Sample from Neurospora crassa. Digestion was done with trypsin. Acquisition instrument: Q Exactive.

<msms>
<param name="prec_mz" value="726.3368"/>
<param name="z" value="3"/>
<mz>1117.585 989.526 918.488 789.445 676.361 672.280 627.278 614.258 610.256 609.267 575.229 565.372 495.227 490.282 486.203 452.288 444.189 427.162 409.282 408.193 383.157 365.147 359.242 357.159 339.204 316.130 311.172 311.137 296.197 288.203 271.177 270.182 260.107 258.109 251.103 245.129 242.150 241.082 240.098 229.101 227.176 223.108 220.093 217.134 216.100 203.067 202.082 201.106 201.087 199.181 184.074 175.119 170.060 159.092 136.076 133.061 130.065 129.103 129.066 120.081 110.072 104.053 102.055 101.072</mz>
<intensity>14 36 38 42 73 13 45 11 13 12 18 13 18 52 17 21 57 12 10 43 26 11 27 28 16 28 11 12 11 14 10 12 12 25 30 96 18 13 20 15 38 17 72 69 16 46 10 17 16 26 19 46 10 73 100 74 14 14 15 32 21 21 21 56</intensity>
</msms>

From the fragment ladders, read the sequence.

From precursor m/z 726.3368 and charge 3+, the neutral mass comes to 2175.989 Da.

y series read C-terminus first; origin at water plus a proton (19.018):
y1 175.119: +156.101 = R
y2 288.203: +113.084 = L/I
y3 359.242: +71.039 = A
y4 490.282: +131.040 = M
y5 676.361: +186.079 = W
y6 789.445: +113.084 = L/I
y7 918.488: +129.043 = E
y8 989.526: +71.038 = A
y9 1117.585: +128.059 = Q
From: last y ion; to: whole peptide (MH+); difference: 1059.41 = residues left unassigned

Here is the b series, read from the N-terminus and starting from a proton (1.007):
b2 316.130: +315.123 = perhaps E + W (order unknown)
b3 444.189: +128.059 = Q
b4 575.229: +131.040 = M
b5 672.280: +97.051 = P

b 672.280 plus y 1117.585 differs from the neutral mass plus two protons by 388.14 = residues left unassigned

The steps fix [gap 315.123]QMP[gap 388.14]QAELWMALR, where a mass stands for residues that they leave open. Each L may be isoleucine.

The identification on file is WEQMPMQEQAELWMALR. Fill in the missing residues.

WE accounts for the 315.123 gap (calc. 315.122).
MQE accounts for the 388.14 gap (calc. 388.142).
Peptide mass: 2175.990 Da (calculated).

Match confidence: 99%
Matched peaks: {"175.119": "y1", "288.203": "y2", "359.242": "y3", "490.282": "y4", "676.361": "y5", "789.445": "y6", "918.488": "y7", "989.526": "y8", "1117.585": "y9", "316.130": "b2", "444.189": "b3", "575.229": "b4", "672.280": "b5", "271.177": "y2-17", "427.162": "b3-17", "357.159": "int. QMP", "486.203": "int. EQMP", "614.258": "int. PMQEQ", "101.072": "imm. Q", "102.055": "imm. E", "104.053": "imm. M", "159.092": "imm. W"}